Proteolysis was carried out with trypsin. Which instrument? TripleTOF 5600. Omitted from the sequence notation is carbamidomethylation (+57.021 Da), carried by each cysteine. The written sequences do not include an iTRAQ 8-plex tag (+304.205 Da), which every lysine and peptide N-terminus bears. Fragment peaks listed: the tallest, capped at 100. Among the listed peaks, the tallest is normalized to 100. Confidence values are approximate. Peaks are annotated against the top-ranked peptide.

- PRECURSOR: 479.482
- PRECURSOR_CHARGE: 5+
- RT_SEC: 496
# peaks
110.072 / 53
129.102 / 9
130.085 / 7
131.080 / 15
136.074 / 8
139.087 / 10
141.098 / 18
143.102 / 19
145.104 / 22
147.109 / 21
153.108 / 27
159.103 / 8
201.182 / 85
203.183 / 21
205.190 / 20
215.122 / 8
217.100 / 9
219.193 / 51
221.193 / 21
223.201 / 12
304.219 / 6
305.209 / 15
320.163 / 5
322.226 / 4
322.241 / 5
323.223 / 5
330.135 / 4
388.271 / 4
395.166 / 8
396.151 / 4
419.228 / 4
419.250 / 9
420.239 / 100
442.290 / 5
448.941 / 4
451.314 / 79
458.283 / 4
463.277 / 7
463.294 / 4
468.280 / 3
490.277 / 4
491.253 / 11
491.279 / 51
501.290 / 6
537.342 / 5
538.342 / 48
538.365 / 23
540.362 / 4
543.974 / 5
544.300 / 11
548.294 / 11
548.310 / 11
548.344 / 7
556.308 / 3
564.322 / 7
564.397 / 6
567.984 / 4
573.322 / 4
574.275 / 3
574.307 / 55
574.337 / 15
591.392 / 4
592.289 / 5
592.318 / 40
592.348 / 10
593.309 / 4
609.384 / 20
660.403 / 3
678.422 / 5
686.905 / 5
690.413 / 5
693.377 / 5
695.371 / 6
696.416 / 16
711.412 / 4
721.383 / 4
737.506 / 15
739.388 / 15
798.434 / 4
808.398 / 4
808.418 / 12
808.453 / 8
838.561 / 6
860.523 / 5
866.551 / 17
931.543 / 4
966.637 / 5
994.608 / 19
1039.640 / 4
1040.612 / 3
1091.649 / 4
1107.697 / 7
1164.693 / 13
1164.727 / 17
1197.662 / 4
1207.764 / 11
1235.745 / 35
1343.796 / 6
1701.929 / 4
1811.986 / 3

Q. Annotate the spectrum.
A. 110.072 -> Imm-H | 305.209 -> tag ion | 395.166 -> int GAHE | 396.151 -> int HEE | 451.314 -> y1 | 458.283 -> b7+++ | 501.290 -> b8+++ | 544.300 -> b9+++ | 564.397 -> y2 | 567.984 -> b10+++ | 574.337 -> b5-NH3++ | 609.384 -> b6-H2O++ | 686.905 -> b7++ | 737.506 -> b1 | 838.561 -> a2 | 866.551 -> b2 | 994.608 -> b3 | 1107.697 -> b4 | 1164.727 -> b5 | 1235.745 -> b6 | 1701.929 -> b10 | 1811.986 -> b11-H2O

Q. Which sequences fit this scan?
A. KEQLGAHEEAQIK
Confidence: 0.99

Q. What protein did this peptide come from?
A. MICOS complex subunit MIC60 (Ahy_A03g011917, A0A445DS28), residues 91 to 103.

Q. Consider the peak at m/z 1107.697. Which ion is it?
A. m/z 1107.697 = b4; the first 4 residues (KEQL), charge 1+.